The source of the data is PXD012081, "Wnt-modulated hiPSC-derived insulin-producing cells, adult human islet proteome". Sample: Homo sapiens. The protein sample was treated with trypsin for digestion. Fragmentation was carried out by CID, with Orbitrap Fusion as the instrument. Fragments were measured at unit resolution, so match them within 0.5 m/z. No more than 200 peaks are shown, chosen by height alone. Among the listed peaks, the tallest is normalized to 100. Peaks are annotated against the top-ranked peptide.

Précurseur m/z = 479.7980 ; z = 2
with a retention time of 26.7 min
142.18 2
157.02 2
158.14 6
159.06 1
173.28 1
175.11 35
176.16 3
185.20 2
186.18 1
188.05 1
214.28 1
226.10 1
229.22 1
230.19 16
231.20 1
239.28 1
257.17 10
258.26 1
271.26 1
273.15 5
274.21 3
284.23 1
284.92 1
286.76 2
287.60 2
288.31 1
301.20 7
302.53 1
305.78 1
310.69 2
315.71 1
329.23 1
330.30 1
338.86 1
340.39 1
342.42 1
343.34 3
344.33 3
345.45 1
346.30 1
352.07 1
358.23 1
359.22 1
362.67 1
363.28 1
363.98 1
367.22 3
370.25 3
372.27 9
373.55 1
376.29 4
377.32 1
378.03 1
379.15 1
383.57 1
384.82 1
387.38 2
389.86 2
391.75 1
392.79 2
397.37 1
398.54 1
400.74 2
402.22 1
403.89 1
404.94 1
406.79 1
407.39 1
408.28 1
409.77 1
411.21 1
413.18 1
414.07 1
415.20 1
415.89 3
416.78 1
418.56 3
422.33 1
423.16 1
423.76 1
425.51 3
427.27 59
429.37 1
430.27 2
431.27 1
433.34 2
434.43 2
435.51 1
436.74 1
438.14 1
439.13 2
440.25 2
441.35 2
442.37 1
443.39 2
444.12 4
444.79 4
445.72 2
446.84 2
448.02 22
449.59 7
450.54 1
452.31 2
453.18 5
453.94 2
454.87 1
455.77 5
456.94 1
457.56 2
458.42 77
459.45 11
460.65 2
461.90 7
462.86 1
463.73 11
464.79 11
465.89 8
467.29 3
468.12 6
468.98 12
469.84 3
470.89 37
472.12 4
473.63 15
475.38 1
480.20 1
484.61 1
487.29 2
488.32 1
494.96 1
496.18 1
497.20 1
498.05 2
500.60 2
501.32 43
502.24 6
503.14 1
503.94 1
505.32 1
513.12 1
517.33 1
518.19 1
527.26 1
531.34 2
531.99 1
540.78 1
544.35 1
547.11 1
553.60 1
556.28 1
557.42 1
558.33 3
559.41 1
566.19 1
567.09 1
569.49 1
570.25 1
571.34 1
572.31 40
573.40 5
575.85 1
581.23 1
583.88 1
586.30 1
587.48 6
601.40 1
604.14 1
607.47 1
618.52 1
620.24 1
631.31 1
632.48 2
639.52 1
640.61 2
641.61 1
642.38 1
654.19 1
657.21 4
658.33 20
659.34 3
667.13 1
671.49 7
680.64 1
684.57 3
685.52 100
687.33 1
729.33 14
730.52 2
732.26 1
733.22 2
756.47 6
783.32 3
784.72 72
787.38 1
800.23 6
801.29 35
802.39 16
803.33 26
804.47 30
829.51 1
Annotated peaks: 175.11 is y1 +R | 274.21 is y2 +V | 458.42 is y4 +AL | 658.33 is y6 +AE | 301.20 is b1 +(+229.16)-A | 372.27 is b2 +A | 501.32 is b3 +E | 572.31 is b4 +A | 685.52 is b5 +L | 158.14 is y1-17 | 257.17 is y2-17 | 370.25 is y3-17 | 441.35 is y4-17 | 273.15 is a1 | 756.47 is a6 | 470.89 is p-18(2+) | 459.45 is y4+i | 502.24 is b3+i | 573.40 is b4+i | 659.34 is y6+i
Candidate sequences:
* (+229.16)-AAEALVR [99%]
Modifications: a TMT 6/10/11-plex tag on the N-terminus
Molecular formula: C39[13C]4H76N11[15N]O12
Backbone bonds with an ion: 6 of 6
From protein: Laminin subunit alpha-1 (LAMA1, P25391)
Protein positions: 1763-1769
Organism: Homo sapiens
Precursor neutral mass: 957.581 Da
Residues the ladder does not order: none